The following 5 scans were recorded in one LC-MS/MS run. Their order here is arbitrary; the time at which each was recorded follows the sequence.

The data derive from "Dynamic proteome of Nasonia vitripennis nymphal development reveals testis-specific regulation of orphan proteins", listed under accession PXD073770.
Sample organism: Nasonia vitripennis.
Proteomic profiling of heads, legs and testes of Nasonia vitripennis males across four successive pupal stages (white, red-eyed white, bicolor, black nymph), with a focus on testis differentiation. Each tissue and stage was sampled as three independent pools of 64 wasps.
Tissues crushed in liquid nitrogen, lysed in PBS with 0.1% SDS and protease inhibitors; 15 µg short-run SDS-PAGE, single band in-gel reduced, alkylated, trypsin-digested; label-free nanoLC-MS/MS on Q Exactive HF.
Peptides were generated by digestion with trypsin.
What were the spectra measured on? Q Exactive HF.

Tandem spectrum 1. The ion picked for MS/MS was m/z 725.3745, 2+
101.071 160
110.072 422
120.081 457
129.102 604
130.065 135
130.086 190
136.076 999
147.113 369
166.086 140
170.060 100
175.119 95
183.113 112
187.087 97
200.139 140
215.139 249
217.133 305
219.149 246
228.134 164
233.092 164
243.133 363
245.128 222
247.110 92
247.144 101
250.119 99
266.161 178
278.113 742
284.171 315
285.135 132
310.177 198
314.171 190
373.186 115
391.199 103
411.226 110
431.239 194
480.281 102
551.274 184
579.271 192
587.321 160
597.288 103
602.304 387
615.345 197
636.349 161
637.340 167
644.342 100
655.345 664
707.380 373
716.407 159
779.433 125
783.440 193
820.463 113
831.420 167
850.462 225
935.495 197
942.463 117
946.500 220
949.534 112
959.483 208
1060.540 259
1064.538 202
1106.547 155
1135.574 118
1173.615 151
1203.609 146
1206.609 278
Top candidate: VFPFQDTPSGNLK [high]
Ion assignments: 101.071 [Q immonium], 120.081 [F immonium], 129.102 [y1-H2O], 130.086 [y1-NH3], 147.113 [y1], 219.149 [a2], 247.144 [b2], 373.186 [internal PFQ], 602.304 [y11²⁺], 615.345 [y6], 831.420 [y8], 959.483 [y9], 1106.547 [y10], 1203.609 [y11]
Probable co-eluting peptide: VM[Oxidation]NILHTNASQVAALDLGYK, charge 3, m/z 725.38; its peaks: 247.110 [b2], 310.177 [y2], 480.281 [y4], 587.321 [b5], 779.433 [y7], 850.462 [y8], 949.534 [y9]
tR = 65.1 min

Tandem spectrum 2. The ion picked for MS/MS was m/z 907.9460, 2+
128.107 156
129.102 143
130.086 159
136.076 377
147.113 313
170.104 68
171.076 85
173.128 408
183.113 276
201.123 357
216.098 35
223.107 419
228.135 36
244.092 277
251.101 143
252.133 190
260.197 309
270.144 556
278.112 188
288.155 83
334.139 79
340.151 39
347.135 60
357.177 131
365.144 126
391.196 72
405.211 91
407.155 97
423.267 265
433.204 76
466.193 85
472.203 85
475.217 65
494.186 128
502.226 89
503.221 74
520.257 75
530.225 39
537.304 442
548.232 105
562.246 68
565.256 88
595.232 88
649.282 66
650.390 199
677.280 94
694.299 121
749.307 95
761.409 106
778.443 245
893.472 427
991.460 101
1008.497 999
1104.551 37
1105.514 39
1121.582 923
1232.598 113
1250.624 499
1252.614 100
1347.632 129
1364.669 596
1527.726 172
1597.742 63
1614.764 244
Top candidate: VTSYNELDDQLNYLK [high]
Ion assignments: 129.102 [y1-H2O], 130.086 [y1-NH3], 136.076 [Y immonium], 147.113 [y1], 173.128 [a2], 183.113 [b2-H2O], 201.123 [b2], 216.098 [internal NE-CO], 223.107 [internal SY-CO], 228.135 [internal LN], 244.092 [internal NE], 251.101 [internal SY], 260.197 [y2], 270.144 [b3-H2O], 278.112 [internal YN], 288.155 [b3], 347.135 [internal SYN-H2O], 357.177 [internal NEL], 365.144 [internal SYN], 391.196 [internal LNY], 407.155 [internal YNE], 433.204 [b4-H2O], 466.193 [internal TSYN], 472.203 [internal NELD], 494.186 [internal SYNE], 537.304 [y4], 548.232 [b5-NH3], 565.256 [b5], 650.390 [y5], 677.280 [b6-NH3], 694.299 [b6], 778.443 [y6], 893.472 [y7], 1008.497 [y8], 1104.551 [y9-NH3], 1121.582 [y9], 1250.624 [y10], 1347.632 [y11-NH3], 1364.669 [y11], 1527.726 [y12], 1597.742 [y13-NH3], 1614.764 [y13]
tR = 70.7 min

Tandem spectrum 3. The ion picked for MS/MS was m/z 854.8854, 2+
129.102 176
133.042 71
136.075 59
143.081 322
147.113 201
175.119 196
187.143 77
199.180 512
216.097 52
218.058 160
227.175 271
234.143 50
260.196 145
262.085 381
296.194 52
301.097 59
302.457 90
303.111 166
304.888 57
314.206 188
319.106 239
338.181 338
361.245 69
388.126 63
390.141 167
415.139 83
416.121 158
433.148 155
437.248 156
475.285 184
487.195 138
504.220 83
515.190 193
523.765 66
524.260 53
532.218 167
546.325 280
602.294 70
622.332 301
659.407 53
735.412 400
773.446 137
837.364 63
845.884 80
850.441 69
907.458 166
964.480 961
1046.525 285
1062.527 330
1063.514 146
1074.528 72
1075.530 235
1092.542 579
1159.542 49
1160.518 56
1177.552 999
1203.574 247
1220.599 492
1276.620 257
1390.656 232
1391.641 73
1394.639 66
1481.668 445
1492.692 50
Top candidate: C[Carbamidomethyl]GTNVDC[Carbamidomethyl]ENLANTLK [high]
Ion assignments: 129.102 [y1-H2O], 133.042 [a1], 147.113 [y1], 218.058 [b2], 260.196 [y2], 301.097 [b3-H2O], 319.106 [b3], 361.245 [y3], 415.139 [b4-H2O], 416.121 [b4-NH3], 433.148 [b4], 475.285 [y4], 504.220 [a5], 515.190 [b5-NH3], 532.218 [b5], 546.325 [y5], 659.407 [y6], 773.446 [y7], 845.884 [prec-H2O²⁺], 1062.527 [y9], 1159.542 [y10-H2O], 1160.518 [y10-NH3], 1177.552 [y10], 1276.620 [y11], 1390.656 [y12]
tR = 48.3 min

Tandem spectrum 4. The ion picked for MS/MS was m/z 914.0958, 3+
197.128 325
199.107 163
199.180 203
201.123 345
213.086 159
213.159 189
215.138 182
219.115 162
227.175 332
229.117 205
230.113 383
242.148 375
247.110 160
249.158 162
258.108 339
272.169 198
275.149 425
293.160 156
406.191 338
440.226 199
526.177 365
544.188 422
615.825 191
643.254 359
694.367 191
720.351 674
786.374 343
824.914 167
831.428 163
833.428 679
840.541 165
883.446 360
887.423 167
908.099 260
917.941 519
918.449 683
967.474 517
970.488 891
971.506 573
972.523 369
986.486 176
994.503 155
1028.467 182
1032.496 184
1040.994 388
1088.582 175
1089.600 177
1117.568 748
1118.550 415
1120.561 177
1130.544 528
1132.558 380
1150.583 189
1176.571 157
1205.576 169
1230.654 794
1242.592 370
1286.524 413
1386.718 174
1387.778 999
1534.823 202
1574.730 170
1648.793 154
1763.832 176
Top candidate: QESTDVM[Oxidation]VADFDGVLFHISNLSGDK [high]
Ion assignments: 230.113 [a2], 258.108 [b2], 406.191 [y4], 544.188 [b5-NH3], 615.825 [y11²⁺], 643.254 [b6-NH3], 720.351 [y7], 824.914 [y15²⁺], 833.428 [y8], 908.099 [prec-H2O³⁺], 917.941 [y17²⁺], 918.449 [y17²⁺+i], 967.474 [y18²⁺], 970.488 [y9], 1032.496 [y19-NH3²⁺], 1040.994 [y19²⁺], 1117.568 [y10], 1230.654 [y11], 1386.718 [y13], 1648.793 [y15], 1763.832 [y16]
tR = 83.4 min

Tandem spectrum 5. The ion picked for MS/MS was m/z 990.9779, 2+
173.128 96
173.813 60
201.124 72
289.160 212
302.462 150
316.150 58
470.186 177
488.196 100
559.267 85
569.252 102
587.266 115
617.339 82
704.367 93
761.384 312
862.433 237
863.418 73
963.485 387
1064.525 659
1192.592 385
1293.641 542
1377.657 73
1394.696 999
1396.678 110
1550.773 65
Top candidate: SLDDGVTTQTTTGSTQVNR [high]
Ion assignments: 173.128 [a2], 201.124 [b2], 289.160 [y2], 316.150 [b3], 470.186 [b5-H2O], 488.196 [b5], 569.252 [b6-H2O], 587.266 [b6], 617.339 [y5], 704.367 [y6], 761.384 [y7], 862.433 [y8], 963.485 [y9], 1064.525 [y10], 1192.592 [y11], 1293.641 [y12], 1377.657 [y13-NH3], 1394.696 [y13], 1550.773 [y15]
tR = 35.5 min